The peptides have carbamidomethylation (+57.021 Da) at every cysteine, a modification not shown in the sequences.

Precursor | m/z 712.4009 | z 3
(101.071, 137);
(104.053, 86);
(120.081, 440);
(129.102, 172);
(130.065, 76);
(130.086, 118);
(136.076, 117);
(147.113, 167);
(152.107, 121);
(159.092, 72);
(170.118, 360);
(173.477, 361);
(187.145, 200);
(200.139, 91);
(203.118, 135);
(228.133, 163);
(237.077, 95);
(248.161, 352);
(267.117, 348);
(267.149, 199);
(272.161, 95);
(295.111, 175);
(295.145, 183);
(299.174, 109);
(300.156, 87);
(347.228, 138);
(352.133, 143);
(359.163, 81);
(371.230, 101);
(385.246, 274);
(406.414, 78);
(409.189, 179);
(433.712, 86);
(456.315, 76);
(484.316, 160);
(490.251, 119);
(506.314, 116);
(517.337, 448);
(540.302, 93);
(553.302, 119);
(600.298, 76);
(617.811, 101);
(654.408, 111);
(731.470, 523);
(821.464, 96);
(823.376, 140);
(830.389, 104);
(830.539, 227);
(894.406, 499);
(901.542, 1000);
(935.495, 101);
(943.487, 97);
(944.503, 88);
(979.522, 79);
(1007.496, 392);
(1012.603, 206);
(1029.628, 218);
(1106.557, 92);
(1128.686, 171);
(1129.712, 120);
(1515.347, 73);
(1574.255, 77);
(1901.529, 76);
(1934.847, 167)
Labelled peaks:
147.113,y1+
248.161,y2+
347.228,y3+
517.337,y5+
731.470,y6+
830.539,y7+
1029.628,y9+
1128.686,y10+
295.111,b2+
352.133,b3+
823.376,b7+
894.406,b8+
1007.496,b9+
1106.557,b10+
617.811,b11++
944.503,b17++
129.102,y1-H2O+
130.086,y1-NH3+
1012.603,y9-NH3+
506.314,y9-H2O++
943.487,b9-CH4SO+
935.495,b17-H2O++
267.117,a2+
200.139,internal-VQ-CO
228.133,internal-VQ
272.161,internal-K[hydroxyisobutyryl]G
299.174,internal-VQA
300.156,internal-DAI
371.230,internal-VK[hydroxyisobutyryl]G
385.246,internal-AVK[hydroxyisobutyryl]
484.316,internal-VK[hydroxyisobutyryl]GL
101.071,immonium Q
104.053,immonium M
120.081,immonium F
Interpretation: M[Oxidation]FGIDKDAIVQAVK[hydroxyisobutyryl]GLVTK (90%)
Modified residues: oxidation on M1 and hydroxyisobutyrylation on K14
Elemental formula: C96H163N23O29S
Theoretical neutral mass: 2134.1708 Da
Backbone bonds with an ion: 13 of 18
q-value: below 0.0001
Protein's organism: Mus musculus
Precursor neutral mass: 2134.181 Da
Order taken from the database: M1-F2, I4-D7, G15-L16

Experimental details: Material from Mus musculus was analysed. Proteolysis: trypsin. MS instrument: Q Exactive Plus | fragmentation: HCD.